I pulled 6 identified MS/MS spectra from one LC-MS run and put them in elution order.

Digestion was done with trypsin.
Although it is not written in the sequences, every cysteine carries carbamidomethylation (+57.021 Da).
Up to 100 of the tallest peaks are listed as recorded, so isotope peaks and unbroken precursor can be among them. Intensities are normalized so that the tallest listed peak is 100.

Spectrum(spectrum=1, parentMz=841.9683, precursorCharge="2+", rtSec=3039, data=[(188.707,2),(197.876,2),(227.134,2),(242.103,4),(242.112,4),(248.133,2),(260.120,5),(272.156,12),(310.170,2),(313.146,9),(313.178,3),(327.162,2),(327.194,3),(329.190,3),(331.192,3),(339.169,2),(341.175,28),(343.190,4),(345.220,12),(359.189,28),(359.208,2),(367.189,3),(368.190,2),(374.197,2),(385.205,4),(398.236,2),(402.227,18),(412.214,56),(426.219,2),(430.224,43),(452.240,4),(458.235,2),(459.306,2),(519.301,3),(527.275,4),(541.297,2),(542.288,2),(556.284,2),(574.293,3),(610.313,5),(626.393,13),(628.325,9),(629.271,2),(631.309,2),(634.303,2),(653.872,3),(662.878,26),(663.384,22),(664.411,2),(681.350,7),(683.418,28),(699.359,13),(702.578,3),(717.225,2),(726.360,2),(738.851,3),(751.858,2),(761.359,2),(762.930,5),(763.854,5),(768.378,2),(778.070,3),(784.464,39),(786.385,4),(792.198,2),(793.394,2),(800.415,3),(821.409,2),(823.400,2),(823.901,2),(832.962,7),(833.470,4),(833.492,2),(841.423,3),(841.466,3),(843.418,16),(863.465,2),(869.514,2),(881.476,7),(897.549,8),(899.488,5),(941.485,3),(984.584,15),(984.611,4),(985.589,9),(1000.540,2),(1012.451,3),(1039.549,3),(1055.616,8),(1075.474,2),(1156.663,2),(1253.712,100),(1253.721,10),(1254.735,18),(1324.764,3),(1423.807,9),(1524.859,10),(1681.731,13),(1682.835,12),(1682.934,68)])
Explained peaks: 345.220 = y3 +IGR | 626.393 = y6 +PAI | 683.418 = y7 +G | 784.464 = y8 +T | 897.549 = y9 +I | 984.584 = y10 +S | 1055.616 = y11 +A | 1156.663 = y12 +T | 1253.721 = y13 +P | 1324.764 = y14 +A | 662.878 = y14 2+ | 1423.807 = y15 +V | 1524.859 = y16 +T | 762.930 = y16 2+ | 260.120 = b3 +SAT | 359.189 = b4 +V | 430.224 = b5 +A | 527.275 = b6 +P | 628.325 = b7 +T | 699.359 = b8 +A | 786.385 = b9 +S | 899.488 = b10 +I | 1000.540 = b11 +T | 519.301 = y11-H2O 2+ | 653.872 = y14-H2O 2+ | 242.112 = b3-H2O | 341.175 = b4-H2O | 412.214 = b5-H2O | 610.313 = b7-H2O | 681.350 = b8-H2O | 768.378 = b9-H2O | 881.476 = b10-H2O | 1039.549 = b12-H2O | 331.192 = a4 | 832.962 = parent-H2O 2+ | 1682.934 = parent | 272.156 = int. ATV | 327.162 = int. TGPA | 663.384 = y14 2+ M+1 | 833.470 = parent-H2O 2+ M+1 | 985.589 = y10 M+1
Match: SATVAPTASITGPAIIGR [almost certain, 99%]
Modifications: none | Measured neutral mass: 1681.922 Da

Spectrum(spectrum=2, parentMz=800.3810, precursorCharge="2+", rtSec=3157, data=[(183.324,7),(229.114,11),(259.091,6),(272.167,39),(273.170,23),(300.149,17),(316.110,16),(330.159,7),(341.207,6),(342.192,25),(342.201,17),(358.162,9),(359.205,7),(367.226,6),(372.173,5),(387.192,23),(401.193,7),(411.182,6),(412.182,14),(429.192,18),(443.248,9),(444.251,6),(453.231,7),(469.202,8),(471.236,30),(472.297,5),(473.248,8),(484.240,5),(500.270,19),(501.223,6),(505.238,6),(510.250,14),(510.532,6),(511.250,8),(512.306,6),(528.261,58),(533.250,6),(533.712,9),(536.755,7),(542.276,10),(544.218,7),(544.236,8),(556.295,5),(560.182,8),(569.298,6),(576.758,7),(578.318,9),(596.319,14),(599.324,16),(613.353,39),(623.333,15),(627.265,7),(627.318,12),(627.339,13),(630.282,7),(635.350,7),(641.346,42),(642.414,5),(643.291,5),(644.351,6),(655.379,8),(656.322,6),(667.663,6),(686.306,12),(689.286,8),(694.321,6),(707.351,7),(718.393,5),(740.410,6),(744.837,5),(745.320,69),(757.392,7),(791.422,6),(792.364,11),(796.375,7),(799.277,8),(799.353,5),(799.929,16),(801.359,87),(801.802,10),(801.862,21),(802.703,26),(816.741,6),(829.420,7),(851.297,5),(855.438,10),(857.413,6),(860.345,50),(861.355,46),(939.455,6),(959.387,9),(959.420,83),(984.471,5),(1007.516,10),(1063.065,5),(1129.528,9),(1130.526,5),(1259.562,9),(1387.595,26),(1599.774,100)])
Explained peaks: 272.167 = y2 +PR | 387.192 = y3 +D | 745.320 = y6 +GWD | 860.345 = y7 +D | 959.420 = y8 +V | 536.755 = y9 2+ +I | 1129.528 = y10 +G | 1387.595 = y12 +EE | 694.321 = y12 2+ | 342.201 = b3 +LVE | 471.236 = b4 +E | 528.261 = b5 +G | 641.346 = b6 +I | 740.410 = b7 +V | 855.438 = b8 +D | 453.231 = b4-H2O | 510.250 = b5-H2O | 623.333 = b6-H2O | 443.248 = a4 | 500.270 = a5 | 613.353 = a6 | 259.091 = int. EE | 316.110 = int. EEG | 429.192 = int. EEGI | 511.250 = b5-H2O M+1 | 861.355 = y7 M+1 | 1130.526 = y10 M+1
Match: LVEEGIVDGWDDPR [almost certain, 99%]
Modifications: none | Measured neutral mass: 1598.747 Da

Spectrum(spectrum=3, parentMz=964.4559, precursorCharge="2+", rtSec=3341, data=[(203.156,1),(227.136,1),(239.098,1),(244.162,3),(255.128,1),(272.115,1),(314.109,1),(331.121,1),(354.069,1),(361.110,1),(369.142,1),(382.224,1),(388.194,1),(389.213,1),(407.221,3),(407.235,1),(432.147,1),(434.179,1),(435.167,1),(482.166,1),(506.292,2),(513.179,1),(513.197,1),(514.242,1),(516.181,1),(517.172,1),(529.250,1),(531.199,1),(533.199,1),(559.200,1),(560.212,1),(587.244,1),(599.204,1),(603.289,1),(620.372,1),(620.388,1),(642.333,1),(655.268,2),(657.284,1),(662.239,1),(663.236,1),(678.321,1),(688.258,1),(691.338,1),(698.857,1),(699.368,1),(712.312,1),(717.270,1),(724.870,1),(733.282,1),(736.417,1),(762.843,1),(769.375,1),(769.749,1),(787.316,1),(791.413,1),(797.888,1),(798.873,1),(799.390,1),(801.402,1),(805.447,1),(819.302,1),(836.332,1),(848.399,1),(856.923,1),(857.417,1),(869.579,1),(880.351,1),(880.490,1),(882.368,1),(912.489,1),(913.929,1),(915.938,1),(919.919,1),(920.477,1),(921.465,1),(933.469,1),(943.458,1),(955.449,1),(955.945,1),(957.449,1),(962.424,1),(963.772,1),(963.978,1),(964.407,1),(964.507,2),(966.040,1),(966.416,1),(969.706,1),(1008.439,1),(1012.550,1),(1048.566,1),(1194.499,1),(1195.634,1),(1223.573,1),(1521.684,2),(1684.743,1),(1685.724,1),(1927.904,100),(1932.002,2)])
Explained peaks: 244.162 = y2 +PK | 407.221 = y3 +Y | 506.292 = y4 +V | 805.447 = y7 +ADI | 920.477 = y8 +D | 1048.566 = y9 +K | 1195.634 = y10 +F | 799.390 = y14 2+ | 856.923 = y15 2+ +D | 913.929 = y16 2+ +N | 331.121 = b3 +TND | 533.199 = b5 +MA | 662.239 = b6 +E | 733.282 = b7 +A | 880.351 = b8 +F | 1008.439 = b9 +K | 1194.499 = b11 +DA | 655.268 = b12 2+ +D | 1521.684 = b14 +IV | 1684.743 = b15 +Y | 227.136 = y2-NH3 | 389.213 = y3-H2O | 724.870 = y13-H2O 2+ | 848.399 = y15-NH3 2+ | 516.181 = b5-NH3 | 955.449 = parent-H2O 2+ | 955.945 = parent-NH3 2+ | 1927.904 = parent | 857.417 = y15 2+ M+1
Match: TNDMAEAFKDADIVYPK [highly likely, 90%]
Modifications: none | Measured neutral mass: 1926.897 Da

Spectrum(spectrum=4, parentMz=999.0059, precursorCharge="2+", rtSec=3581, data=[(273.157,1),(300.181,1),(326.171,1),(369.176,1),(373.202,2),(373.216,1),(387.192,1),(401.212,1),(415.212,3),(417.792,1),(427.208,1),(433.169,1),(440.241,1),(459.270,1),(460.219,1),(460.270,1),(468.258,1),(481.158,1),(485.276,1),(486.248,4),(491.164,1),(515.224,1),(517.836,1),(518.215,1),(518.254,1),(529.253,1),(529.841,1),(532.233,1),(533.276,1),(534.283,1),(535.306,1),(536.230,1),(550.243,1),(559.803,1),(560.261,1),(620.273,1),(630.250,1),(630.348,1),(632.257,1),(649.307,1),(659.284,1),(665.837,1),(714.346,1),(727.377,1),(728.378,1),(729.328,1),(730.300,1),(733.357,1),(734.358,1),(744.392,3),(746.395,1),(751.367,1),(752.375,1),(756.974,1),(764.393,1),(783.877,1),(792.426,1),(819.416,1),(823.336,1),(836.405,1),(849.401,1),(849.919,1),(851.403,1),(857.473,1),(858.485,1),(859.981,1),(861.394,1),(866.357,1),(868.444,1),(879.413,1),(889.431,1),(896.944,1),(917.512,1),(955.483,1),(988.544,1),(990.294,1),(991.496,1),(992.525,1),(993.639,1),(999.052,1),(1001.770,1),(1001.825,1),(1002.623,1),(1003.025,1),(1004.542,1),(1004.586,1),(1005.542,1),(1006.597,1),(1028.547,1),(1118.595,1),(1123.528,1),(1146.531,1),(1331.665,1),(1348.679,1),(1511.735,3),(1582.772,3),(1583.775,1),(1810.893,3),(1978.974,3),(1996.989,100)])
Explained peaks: 373.202 = y3 +PEK | 630.348 = y5 +TR | 744.392 = y6 +N | 857.473 = y7 +L | 1004.542 = y8 +F | 1118.595 = y9 +N | 559.803 = y9 2+ | 1348.679 = y11 +TE | 1511.735 = y12 +Y | 1582.772 = y13 +A | 849.401 = y14 2+ +D | 1810.893 = y15 +L | 955.483 = y16 2+ +V | 415.212 = b4 | 486.248 = b5 +A | 649.307 = b6 +Y | 879.413 = b8 +TE | 727.377 = y6-NH3 | 1331.665 = y11-NH3 | 665.837 = y11-H2O 2+ | 896.944 = y15-H2O 2+ | 861.394 = b8-H2O | 851.403 = a8 | 728.378 = y6-NH3 M+1 | 1005.542 = y8 M+1 | 1583.775 = y13 M+1
Match: SVLDAYTENFLNTRPEK [highly likely, 90%]
Modifications: none | Measured neutral mass: 1995.997 Da

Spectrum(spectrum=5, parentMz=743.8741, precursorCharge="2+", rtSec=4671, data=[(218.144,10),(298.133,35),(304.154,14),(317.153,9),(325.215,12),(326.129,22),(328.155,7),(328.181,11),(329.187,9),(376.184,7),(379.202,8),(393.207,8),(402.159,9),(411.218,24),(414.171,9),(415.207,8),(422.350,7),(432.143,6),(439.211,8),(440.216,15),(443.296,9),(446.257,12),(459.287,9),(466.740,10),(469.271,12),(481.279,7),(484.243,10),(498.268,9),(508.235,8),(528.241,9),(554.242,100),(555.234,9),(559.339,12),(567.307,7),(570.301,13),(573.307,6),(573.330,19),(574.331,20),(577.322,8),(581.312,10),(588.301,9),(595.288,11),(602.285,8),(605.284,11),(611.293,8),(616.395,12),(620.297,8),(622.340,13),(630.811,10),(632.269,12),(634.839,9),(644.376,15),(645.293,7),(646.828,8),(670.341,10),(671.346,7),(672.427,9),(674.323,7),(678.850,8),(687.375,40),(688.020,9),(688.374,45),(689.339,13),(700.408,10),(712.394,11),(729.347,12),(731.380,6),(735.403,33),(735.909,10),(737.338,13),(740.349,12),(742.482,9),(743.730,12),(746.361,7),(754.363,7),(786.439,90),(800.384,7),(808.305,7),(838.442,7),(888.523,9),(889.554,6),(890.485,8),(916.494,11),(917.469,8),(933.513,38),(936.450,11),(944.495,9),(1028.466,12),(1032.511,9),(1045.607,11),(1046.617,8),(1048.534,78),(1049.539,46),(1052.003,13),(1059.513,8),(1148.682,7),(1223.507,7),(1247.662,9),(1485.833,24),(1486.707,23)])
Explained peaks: 218.144 = y2 +AK | 459.287 = y4 +IQ | 573.330 = y5 +N | 687.375 = y6 +N | 786.439 = y7 +V | 933.513 = y8 +F | 1048.534 = y9 +D | 581.312 = y10 2+ +I | 688.374 = y12 2+ +DV | 326.129 = b3 +(pyro)-QDV | 439.211 = b4 +I | 554.242 = b5 +D | 800.384 = b7 +FV | 1028.466 = b9 +NN | 670.341 = y6-NH3 | 916.494 = y8-NH3 | 622.340 = y11-NH3 2+ | 298.133 = a3 | 411.218 = a4 | 376.184 = int. IDF | 671.346 = y6-NH3 M+1 | 1049.539 = y9 M+1
Match: (pyro)-QDVIDFVNNIQAK [almost certain, 99%]
Modifications: cyclisation to pyroglutamate on the N-terminus | Measured neutral mass: 1485.734 Da

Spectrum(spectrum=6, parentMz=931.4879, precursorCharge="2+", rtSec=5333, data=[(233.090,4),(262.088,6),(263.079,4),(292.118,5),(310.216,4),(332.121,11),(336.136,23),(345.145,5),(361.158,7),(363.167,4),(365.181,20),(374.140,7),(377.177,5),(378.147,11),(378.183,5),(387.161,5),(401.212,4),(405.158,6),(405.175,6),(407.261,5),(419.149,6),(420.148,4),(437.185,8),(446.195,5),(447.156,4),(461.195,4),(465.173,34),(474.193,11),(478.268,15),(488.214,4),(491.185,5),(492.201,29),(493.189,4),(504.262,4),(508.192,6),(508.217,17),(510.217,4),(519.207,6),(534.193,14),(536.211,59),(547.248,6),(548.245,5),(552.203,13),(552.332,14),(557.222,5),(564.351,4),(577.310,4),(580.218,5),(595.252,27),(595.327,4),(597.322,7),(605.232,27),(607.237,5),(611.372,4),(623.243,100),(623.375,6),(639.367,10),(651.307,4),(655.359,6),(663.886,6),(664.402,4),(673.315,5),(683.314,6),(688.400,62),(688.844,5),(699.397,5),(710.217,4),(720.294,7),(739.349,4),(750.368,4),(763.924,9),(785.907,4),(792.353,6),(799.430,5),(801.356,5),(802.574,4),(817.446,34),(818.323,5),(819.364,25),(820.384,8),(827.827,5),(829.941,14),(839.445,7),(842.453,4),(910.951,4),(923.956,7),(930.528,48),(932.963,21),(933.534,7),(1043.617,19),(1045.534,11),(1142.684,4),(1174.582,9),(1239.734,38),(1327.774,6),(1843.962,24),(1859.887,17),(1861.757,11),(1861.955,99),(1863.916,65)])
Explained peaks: 365.181 = y3 +SMK | 478.268 = y4 +I | 688.400 = y6 +PI | 817.446 = y7 +E | 1043.617 = y9 +LL | 1142.684 = y10 +V | 1239.734 = y11 +P | 663.886 = y12 2+ +S | 699.397 = y13 2+ +A | 763.924 = y14 2+ +E | 336.136 = b3 +GFM | 465.173 = b4 +E | 536.211 = b5 +A | 623.243 = b6 +S | 720.294 = b7 +P | 819.364 = b8 +V | 1045.534 = b10 +LL | 1174.582 = b11 +E | 799.430 = y7-H2O | 611.372 = y11-H2O 2+ | 605.232 = b6-H2O | 801.356 = b8-H2O | 437.185 = a4 | 508.217 = a5 | 595.252 = a6
Match: GFMEASPVLLEPIISMK [almost certain, 99%]
Modifications: none | Measured neutral mass: 1860.961 Da